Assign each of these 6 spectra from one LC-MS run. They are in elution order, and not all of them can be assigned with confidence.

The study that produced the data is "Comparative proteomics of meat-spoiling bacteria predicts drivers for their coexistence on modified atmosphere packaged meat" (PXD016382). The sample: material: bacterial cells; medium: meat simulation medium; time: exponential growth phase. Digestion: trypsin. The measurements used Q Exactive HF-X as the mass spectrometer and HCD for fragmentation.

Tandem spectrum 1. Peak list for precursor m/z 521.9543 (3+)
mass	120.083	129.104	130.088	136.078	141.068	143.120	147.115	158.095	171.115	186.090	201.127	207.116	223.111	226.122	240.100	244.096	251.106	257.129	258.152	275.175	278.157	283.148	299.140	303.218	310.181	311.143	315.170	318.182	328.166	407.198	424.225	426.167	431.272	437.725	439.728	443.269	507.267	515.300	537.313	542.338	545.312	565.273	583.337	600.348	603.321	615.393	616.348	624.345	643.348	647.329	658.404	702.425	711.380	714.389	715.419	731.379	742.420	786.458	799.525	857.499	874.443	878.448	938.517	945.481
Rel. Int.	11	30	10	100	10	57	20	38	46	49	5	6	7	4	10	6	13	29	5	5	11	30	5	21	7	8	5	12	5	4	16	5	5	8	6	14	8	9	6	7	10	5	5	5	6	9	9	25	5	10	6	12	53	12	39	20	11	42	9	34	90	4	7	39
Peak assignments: 129.104 (y1-H2O), 130.088 (y1-NH3), 147.115 (y1), 258.152 (y2-NH3), 275.175 (y2), 443.269 (b5), 542.338 (b6), 615.393 (y6), 702.425 (y7), 714.389 (b8)
Sequence: KGSAVVGDM(ox)SGGLLQK isolated at M+1 [0.90]
Molecular formula: C65H115N19O23S; Matched intensity: 11%; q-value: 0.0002; From protein: PTS mannose transporter subunit IID (levG, A0A1D2KE59); Organism: Brochothrix thermosphacta

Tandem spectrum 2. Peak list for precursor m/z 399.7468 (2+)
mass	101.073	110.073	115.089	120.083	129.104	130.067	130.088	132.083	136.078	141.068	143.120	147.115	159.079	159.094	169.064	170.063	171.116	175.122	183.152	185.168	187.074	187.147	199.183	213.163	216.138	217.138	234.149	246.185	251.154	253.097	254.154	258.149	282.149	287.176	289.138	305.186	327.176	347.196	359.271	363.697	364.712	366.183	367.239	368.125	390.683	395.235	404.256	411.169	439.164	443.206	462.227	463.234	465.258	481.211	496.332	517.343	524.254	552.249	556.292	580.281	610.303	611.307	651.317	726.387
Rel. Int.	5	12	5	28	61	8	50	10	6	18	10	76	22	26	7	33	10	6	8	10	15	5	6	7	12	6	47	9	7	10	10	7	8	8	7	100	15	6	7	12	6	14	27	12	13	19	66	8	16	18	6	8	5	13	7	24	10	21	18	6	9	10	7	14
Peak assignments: 129.104 (y1-H2O), 130.088 (y1-NH3), 141.068 (a2), 143.120 (internal GL-CO), 147.115 (y1), 159.079 (internal AS), 169.064 (b2), 171.116 (internal GL), 185.168 (internal LV-CO), 213.163 (internal LV), 216.138 (y2-H2O), 234.149 (y2), 254.154 (a3), 258.149 (internal VAS), 282.149 (b3), 287.176 (y3-H2O), 305.186 (y3), 367.239 (a4), 395.235 (b4), 404.256 (y4), 517.343 (y5)
Sequence: (pyro)-EGLLVASK [0.70] / something unlisted [0.30]

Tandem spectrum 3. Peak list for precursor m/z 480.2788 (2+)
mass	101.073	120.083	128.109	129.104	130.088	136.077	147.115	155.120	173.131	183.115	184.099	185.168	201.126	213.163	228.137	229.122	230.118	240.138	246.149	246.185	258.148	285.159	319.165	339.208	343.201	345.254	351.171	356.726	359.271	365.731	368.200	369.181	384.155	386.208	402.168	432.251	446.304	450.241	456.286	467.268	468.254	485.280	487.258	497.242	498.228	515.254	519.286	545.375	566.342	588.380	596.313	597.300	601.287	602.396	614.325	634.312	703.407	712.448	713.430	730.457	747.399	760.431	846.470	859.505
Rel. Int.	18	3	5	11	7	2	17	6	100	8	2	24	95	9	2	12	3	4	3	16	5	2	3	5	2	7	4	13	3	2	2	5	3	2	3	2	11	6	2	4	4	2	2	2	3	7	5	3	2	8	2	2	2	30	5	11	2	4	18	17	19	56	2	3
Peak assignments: 129.104 (y1-H2O), 130.088 (y1-NH3), 147.115 (y1), 185.168 (a2), 213.163 (b2), 319.165 (y3), 432.251 (y4), 519.286 (y5), 634.312 (y6), 747.399 (y7), 846.470 (y8)
Sequence: LVIN(deam)SLGDK [0.95]
Molecular formula: C42H74N10O15; Matched intensity: 17%; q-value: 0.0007

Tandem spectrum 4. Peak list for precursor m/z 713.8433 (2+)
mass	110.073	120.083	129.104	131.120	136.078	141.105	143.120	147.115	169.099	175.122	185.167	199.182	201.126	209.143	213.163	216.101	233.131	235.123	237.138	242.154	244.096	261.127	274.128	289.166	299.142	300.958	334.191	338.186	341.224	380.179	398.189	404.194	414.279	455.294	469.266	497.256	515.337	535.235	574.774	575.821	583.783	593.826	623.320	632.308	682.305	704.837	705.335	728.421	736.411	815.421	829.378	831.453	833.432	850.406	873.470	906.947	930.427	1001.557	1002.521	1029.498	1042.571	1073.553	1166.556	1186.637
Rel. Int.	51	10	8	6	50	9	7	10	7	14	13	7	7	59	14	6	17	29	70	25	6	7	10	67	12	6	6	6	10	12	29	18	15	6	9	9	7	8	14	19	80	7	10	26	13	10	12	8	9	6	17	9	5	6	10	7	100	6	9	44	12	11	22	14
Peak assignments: 110.073 (immonium H), 120.083 (immonium F), 136.078 (immonium Y), 175.122 (y1), 201.126 (internal VT), 209.143 (internal HV-CO), 233.131 (a2), 235.123 (internal PH), 237.138 (internal HV), 261.127 (b2), 289.166 (y3), 334.191 (internal PHV), 338.186 (internal HVT), 380.179 (b3-H2O), 398.189 (b3), 404.194 (y4), 469.266 (a4), 497.256 (b4), 535.235 (y5), 574.774 (y10-H2O²⁺), 583.783 (y10²⁺), 632.308 (y11²⁺), 682.305 (y6), 704.837 (precursor-H2O²⁺), 705.335 (precursor-NH3²⁺), 829.378 (y7), 930.427 (y8), 1029.498 (y9), 1166.556 (y10)
Sequence: YPHVTFFMN(deam)GGR [0.99]
Molecular formula: C66H91N17O17S; Matched intensity: 71%; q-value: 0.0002

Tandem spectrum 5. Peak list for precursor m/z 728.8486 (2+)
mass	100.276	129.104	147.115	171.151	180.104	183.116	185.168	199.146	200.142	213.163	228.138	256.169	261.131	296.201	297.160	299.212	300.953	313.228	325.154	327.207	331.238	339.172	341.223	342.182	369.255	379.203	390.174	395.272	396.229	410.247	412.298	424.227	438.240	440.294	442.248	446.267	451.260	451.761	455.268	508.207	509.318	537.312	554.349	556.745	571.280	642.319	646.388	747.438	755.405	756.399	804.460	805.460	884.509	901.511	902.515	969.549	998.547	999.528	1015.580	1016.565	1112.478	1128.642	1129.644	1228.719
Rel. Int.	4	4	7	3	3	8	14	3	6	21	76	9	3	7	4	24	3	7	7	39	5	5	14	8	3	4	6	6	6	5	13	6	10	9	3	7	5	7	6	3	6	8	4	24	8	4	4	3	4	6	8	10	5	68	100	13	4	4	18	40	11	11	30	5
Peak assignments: none
Sequence: unknown

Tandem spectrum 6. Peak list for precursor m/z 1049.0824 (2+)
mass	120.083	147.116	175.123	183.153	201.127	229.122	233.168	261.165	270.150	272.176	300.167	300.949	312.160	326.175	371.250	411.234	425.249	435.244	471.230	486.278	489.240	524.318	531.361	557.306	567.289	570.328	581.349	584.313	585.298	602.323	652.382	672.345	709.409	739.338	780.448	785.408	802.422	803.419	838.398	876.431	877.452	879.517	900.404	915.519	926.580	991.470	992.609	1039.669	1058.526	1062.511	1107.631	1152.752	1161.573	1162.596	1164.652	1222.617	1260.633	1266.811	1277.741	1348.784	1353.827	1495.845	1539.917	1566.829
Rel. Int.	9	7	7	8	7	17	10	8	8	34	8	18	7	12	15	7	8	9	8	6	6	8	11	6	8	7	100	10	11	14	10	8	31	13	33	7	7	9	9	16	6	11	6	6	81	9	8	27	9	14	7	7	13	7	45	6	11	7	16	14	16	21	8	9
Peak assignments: 120.083 (immonium F), 147.116 (y1), 270.150 (b3-H2O), 435.244 (internal PLAH(ox)), 471.230 (b5-H2O), 489.240 (b5), 581.349 (y5), 584.313 (b6-H2O), 585.298 (b6-NH3), 602.323 (b6), 652.382 (y6), 709.409 (y7), 780.448 (y8), 802.422 (b8-H2O), 879.517 (y9), 992.609 (y10), 1107.631 (y11), 1164.652 (y12), 1277.741 (y13), 1348.784 (y14), 1495.845 (y15)
Sequence: TSVSNIFAIGDIVAGAPLAH(ox)K [0.70] / something unlisted [0.30]